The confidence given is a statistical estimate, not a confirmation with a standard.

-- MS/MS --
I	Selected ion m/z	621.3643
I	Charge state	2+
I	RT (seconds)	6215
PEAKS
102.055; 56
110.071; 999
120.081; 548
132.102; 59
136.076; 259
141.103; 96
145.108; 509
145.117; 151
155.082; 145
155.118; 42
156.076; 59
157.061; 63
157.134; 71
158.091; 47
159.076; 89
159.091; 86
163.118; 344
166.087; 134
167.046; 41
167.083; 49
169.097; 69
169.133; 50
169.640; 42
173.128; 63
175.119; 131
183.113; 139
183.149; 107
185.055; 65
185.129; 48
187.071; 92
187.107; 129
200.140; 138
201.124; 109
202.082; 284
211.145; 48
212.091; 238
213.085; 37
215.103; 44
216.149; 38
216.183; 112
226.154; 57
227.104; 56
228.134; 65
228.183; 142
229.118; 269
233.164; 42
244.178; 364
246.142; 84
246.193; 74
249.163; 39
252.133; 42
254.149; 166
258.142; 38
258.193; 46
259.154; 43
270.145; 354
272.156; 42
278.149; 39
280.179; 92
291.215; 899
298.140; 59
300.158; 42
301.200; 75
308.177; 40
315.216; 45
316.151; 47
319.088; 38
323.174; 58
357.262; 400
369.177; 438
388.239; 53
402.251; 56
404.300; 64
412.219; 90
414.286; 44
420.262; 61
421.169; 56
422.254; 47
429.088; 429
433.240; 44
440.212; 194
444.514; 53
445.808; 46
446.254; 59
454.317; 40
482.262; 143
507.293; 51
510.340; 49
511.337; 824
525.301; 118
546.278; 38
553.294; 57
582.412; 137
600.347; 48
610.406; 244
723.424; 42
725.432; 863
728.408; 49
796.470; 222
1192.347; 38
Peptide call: (itraq4)-VLPGVDALSNI (very strong, 99%)
Elemental formula: C53[13C]3H96N13[15N]O17
Precursor error: -0.7 ppm
Explained intensity: 32%
Cleavages seen: 9 of 10
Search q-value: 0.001
Taxon: Homo sapiens
Observed mass: 1240.714 Da
Order not fixed by the main ion series: L8-S9
Marked peaks: y1 = 132.102; a1 = 216.183; y2-H2O = 228.134; y2-NH3 = 229.118; b1 = 244.178; y2 = 246.142; int. PGV = 254.149; int. DAL = 300.158; y3-NH3 = 316.151; b2 = 357.262; int. PGVD = 369.177; int. PGVDA = 440.212; b3 = 454.317; b4 = 511.337; a5 = 582.412; b5 = 610.406; b6 = 725.432; b7 = 796.470

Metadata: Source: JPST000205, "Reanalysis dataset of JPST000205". Organism: Homo sapiens. Quantitative proteomics comparing a metastatic clone of the colorectal cancer cell line HCT116 with its non-metastatic parent clone. Samples were iTRAQ 4-plex labelled (metastatic: 116/117. Peptides were generated by digestion with trypsin. MS/MS acquired on LTQ Orbitrap Velos.